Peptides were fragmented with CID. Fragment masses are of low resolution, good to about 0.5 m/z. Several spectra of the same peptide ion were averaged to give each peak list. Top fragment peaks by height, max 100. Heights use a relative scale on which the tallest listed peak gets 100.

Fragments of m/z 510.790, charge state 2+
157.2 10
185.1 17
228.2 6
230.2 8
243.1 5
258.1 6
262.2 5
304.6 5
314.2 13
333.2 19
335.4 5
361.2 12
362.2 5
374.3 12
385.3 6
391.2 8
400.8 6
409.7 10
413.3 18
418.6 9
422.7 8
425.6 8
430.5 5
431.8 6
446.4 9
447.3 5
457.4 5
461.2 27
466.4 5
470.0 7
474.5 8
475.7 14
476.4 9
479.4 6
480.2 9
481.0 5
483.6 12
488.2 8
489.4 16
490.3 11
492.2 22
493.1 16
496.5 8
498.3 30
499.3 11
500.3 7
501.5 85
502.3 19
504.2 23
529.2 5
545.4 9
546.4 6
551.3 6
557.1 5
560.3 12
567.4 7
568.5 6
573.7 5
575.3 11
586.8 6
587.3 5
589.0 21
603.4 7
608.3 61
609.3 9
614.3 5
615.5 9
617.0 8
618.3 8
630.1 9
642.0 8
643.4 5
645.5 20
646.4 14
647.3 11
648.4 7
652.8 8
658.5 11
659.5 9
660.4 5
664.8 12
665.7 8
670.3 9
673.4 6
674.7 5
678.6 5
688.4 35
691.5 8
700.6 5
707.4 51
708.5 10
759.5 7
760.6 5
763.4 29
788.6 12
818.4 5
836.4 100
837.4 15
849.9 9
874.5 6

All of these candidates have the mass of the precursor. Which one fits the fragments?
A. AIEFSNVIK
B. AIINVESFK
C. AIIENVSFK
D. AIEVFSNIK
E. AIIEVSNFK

Best fit: D
In terms of matched b and y ions, the counts are 9 for A, 7 for B, 7 for C, 14 for D and 6 for E.

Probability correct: 0.99
Peak annotations: 157.2 [a2] | 185.1 [b2] | 314.2 [b3] | 374.3 [y3] | 413.3 [b4] | 461.2 [y4] | 501.5 [prec-H2O++] | 560.3 [b5] | 608.3 [y5] | 609.3 [y5 isotope] | 707.4 [y6] | 708.5 [y6 isotope] | 818.4 [y7-H2O] | 836.4 [y7] | 837.4 [y7 isotope] | 874.5 [b8]